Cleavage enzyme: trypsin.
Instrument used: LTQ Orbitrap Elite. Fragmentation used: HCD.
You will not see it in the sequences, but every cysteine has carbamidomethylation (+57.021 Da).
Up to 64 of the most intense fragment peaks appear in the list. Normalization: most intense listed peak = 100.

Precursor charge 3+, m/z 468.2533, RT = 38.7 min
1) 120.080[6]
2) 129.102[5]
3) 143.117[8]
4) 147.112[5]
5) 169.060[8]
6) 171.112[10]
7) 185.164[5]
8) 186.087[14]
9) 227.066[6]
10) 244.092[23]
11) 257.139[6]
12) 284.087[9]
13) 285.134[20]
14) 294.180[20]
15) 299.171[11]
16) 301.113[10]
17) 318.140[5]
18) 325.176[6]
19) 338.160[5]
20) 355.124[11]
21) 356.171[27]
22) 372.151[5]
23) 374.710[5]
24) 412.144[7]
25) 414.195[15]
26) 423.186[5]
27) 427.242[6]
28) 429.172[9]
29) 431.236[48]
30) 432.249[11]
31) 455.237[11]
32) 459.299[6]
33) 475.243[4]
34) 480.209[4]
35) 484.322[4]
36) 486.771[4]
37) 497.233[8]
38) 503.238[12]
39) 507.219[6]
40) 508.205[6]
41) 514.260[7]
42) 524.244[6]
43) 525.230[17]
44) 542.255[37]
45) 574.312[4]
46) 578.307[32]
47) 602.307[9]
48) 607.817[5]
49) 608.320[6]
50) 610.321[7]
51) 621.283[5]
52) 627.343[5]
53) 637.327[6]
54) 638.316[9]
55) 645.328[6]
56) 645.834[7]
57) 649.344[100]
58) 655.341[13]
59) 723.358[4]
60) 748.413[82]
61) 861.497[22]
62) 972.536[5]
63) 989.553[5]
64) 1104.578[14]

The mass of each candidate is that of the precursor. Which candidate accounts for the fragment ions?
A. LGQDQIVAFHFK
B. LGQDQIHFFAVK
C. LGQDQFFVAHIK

Option A: LGQDQIVAFHFK. Counting the matched b and y ions gives 17 for A, 12 for B and 9 for C.

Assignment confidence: 99%
Fragment matches: 120.080 (imm F) | 129.102 (y1-H2O) | 143.117 (a2) | 147.112 (y1) | 171.112 (b2) | 186.087 (internal-GQ) | 244.092 (internal-QD) | 257.139 (internal-FH-CO) | 285.134 (internal-FH) | 294.180 (y2) | 299.171 (b3) | 301.113 (internal-GQD) | 325.176 (y5++) | 356.171 (internal-AFH) | 372.151 (internal-QDQ) | 374.710 (y6++) | 414.195 (b4) | 429.172 (internal-GQDQ) | 431.236 (y3) | 455.237 (internal-VAFH) | 486.771 (y8-NH3++) | 503.238 (internal-AFHF) | 514.260 (a5) | 524.244 (b5-H2O) | 525.230 (b5-NH3) | 542.255 (b5) | 578.307 (y4) | 607.817 (y10-H2O++) | 608.320 (y10-H2O++ M+1) | 627.343 (a6) | 637.327 (b6-H2O) | 638.316 (b6-NH3) | 645.328 (y11++) | 645.834 (y11++ M+1) | 649.344 (y5) | 655.341 (b6) | 748.413 (y6) | 861.497 (y7) | 972.536 (y8-NH3) | 989.553 (y8) | 1104.578 (y9)